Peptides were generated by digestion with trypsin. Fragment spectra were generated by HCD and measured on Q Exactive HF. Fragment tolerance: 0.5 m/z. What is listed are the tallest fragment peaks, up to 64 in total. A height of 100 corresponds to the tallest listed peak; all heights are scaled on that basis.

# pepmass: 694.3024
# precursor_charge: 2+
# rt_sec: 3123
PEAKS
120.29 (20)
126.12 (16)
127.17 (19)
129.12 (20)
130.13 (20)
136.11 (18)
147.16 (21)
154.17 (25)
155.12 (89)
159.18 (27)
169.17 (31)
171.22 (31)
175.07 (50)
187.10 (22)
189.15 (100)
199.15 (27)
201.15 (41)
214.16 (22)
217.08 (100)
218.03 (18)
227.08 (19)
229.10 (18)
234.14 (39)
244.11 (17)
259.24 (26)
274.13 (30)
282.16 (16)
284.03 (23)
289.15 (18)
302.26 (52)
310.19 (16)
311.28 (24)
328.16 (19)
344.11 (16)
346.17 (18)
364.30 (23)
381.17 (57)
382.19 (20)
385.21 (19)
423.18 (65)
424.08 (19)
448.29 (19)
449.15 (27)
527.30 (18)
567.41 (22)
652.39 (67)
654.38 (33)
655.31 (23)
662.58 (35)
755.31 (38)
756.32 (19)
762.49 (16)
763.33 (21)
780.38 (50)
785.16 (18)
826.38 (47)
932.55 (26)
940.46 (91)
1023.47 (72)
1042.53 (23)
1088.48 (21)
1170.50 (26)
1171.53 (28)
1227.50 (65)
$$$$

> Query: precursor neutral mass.
Multiplying (m/z − 1.00728) by 2 gives a neutral mass of 1386.590 Da.

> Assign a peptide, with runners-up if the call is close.
SEESEATSWFSK, high

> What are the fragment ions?
129.12 (y1-H2O), 130.13 (y1-NH3), 147.16 (y1), 159.18 (Imm-W), 189.15 (a2), 199.15 (b2-H2O), 217.08 (b2), 234.14 (y2), 328.16 (b3-H2O), 346.17 (b3), 381.17 (y3), 382.19 (y3 13C), 567.41 (y4), 654.38 (y5), 755.31 (y6), 756.32 (y6 13C), 826.38 (y7), 1042.53 (y9), 1171.53 (y10)

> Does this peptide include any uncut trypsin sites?
Count: 0.